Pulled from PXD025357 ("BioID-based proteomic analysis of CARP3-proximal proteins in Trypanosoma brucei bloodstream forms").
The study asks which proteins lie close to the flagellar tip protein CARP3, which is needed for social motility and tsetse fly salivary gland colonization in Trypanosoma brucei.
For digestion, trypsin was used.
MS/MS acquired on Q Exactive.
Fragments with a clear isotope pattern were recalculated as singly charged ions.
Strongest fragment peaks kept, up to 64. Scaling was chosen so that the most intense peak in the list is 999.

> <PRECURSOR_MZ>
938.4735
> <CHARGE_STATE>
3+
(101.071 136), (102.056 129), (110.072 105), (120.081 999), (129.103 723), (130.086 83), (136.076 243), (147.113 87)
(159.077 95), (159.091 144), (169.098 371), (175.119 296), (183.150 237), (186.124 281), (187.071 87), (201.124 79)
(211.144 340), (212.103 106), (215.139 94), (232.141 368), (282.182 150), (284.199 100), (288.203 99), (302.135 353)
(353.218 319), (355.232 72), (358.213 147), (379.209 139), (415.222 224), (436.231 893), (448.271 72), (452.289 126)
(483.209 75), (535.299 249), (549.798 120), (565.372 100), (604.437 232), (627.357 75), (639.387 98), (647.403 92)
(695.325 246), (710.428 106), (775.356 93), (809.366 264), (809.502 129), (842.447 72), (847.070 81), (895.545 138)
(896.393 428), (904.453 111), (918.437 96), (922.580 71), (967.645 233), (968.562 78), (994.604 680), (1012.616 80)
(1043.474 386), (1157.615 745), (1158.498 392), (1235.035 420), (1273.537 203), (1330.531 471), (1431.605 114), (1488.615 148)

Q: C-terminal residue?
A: It is arginine (R).

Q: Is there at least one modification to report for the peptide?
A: Yes, it carries deamidation on N17 and carbamidomethylation on C22.

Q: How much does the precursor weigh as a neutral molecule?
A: M = (m/z − 1.00728) × 3 = 2812.399 Da.

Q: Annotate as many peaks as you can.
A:
imm F 120.081
int GT 159.077
b2-NH3 169.098
y1 175.119
int PI-CO 183.150
b2 186.124
int PI 211.144
y2 232.141
int PAL 282.182
int LAV 284.199
int PALA 353.218
int ALAV 355.232
int PIF 358.213
y3 379.209
y4 436.231
b9(2+) 448.271
int PALAV 452.289
y5 535.299
int PALAVL 565.372
int PIFPAL 639.387
y6 695.325
y7 809.366
b9 895.545
y8 896.393
b10 994.604
y9 1043.474
y10 1158.498
y11 1273.537
y12 1330.531
y13 1431.605
y14 1488.615

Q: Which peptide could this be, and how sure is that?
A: GKPIFPALAVLAFGTGN[+0.9840]DFSNC[+57.0215]VGFGR
Confidence: almost certain, 98%